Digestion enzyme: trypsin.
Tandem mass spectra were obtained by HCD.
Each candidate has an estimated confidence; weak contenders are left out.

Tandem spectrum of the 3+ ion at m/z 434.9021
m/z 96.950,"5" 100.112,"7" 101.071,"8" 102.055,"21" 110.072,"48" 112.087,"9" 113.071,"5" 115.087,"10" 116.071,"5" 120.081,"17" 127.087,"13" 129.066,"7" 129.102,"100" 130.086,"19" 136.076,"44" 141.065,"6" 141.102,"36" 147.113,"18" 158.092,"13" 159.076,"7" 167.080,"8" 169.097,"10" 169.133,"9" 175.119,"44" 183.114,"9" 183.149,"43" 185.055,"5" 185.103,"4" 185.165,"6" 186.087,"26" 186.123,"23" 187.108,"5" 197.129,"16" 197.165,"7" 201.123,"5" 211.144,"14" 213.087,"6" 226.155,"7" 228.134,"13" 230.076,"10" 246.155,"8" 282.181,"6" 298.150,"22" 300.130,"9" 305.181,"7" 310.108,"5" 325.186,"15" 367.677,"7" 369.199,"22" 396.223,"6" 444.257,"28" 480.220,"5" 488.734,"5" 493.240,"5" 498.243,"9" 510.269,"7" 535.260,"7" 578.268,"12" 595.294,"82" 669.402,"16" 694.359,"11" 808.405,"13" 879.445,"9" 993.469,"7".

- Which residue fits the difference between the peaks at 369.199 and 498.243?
  Subtraction gives 129.044, which matches the residue mass of glutamate (E) (129.043).

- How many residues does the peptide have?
  The peptide is 11 residues long.

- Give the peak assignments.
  {"175.119": "y1", "369.199": "y2", "185.103": "y2^2", "498.243": "y3", "595.294": "y4", "298.150": "y4^2", "694.359": "y5", "808.405": "y6", "879.445": "y7", "197.129": "b2", "158.092": "y1-17", "578.268": "y4-17", "488.734": "y8-17^2", "169.133": "a2", "300.130": "internal NAN", "325.186": "internal PLN", "396.223": "internal PLNA", "510.269": "internal PLNAN", "102.055": "Imm-E", "110.072": "Imm-H", "112.087": "Imm-R-17"}

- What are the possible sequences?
    VPLNANVPEH(cam)R - 90%

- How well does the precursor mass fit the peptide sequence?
  Expected m/z 434.9020; deviation +0.3 ppm.

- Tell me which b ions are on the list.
  b2.

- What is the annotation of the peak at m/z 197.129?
  The peak at m/z 197.129 is b2: the first 2 residues (VP), charge 1+.